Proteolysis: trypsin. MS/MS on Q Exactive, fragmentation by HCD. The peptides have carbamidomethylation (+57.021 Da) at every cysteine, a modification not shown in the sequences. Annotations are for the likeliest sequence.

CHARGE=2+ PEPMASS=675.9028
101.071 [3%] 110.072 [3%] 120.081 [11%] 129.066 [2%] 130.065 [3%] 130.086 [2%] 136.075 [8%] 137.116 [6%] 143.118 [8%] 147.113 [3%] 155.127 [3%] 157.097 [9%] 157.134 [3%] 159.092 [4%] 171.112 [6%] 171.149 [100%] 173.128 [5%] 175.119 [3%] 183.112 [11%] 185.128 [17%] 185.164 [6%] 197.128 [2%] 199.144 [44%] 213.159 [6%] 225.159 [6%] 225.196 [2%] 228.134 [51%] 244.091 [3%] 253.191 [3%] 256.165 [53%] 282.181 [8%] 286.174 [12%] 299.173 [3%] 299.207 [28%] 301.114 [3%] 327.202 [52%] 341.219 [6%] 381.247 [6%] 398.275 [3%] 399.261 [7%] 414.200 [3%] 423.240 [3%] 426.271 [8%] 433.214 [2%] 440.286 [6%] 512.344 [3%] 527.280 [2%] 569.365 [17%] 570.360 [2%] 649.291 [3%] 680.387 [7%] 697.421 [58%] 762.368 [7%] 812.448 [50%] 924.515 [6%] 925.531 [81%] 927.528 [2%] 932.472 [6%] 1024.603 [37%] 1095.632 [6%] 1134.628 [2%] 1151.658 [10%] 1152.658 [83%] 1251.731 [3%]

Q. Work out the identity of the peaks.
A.
147.113 y1 +K
812.448 y6
925.531 y7 +L
1024.603 y8 +V
1251.731 y10 +LN
213.159 b2 +VL
327.202 b3 +N
426.271 b4 +V
130.086 y1-NH3
185.164 a2
299.207 a3
398.275 a4
440.286 int(LNVL)
110.072 imm(H)
159.092 imm(W)

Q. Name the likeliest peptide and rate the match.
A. {"VLNVLRHWVSK": "fairly confident, 95%"}

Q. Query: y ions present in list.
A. y1, y6, y7, y8 and y10.

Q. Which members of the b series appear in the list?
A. b2, b3 and b4.

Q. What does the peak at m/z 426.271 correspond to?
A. The signal at m/z 426.271 corresponds to b4, namely the first 4 residues (VLNV), charge 1+.